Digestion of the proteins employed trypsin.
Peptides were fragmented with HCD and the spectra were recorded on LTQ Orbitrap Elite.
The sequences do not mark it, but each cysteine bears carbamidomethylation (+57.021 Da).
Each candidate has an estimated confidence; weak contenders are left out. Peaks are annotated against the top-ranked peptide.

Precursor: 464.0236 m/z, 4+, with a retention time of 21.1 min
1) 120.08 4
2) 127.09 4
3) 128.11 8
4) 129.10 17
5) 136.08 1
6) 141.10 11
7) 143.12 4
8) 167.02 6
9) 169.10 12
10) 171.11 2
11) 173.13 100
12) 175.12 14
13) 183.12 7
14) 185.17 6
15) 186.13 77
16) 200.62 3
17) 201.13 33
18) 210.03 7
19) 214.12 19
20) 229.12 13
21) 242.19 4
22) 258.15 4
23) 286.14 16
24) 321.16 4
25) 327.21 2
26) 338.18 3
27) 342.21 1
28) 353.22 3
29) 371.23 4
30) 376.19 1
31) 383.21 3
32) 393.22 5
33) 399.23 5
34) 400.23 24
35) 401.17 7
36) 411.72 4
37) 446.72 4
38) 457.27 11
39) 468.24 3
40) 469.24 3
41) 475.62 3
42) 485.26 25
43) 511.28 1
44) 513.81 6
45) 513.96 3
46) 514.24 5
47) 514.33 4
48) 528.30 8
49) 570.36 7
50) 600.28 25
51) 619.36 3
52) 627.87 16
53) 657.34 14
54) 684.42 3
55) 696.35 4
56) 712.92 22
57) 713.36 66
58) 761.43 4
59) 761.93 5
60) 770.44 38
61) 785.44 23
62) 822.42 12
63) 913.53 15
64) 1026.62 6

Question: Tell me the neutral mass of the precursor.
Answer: Multiplying (m/z − 1.00728) by 4 gives a neutral mass of 1852.065 Da.

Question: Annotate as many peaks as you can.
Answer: 175.12 is y1, 400.23 is y4, 200.62 is y4 2+, 528.30 is y5, 657.34 is y6, 785.44 is y7, 393.22 is y7 2+, 913.53 is y8, 457.27 is y8 2+, 1026.62 is y9, 513.81 is y9 2+, 570.36 is y10 2+, 627.87 is y11 2+, 684.42 is y12 2+, 712.92 is y13 2+, 475.62 is y13 3+, 770.44 is y14 2+, 513.96 is y14 3+, 201.13 is b2, 383.21 is y4-NH3, 619.36 is y11-NH3 2+, 761.43 is y14-H2O 2+, 183.12 is b2-H2O, 173.13 is a2, 143.12 is int(GL-CO), 171.11 is int(GL), 229.12 is int(ID), 242.19 is int(LK), 258.15 is int(KE), 286.14 is int(IDG), 342.21 is int(LDL), 399.23 is int(IDGL), 401.17 is int(DGLD), 761.93 is y14-H2O 2+ isotope

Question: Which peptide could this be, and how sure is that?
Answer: TVIDGLDLLKKEQPGAR
ID confidence: highly likely, 90%

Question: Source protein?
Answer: Nonsense-mediated mRNA decay factor SMG5 (Smg5, Q6ZPY2), residues 888 to 904.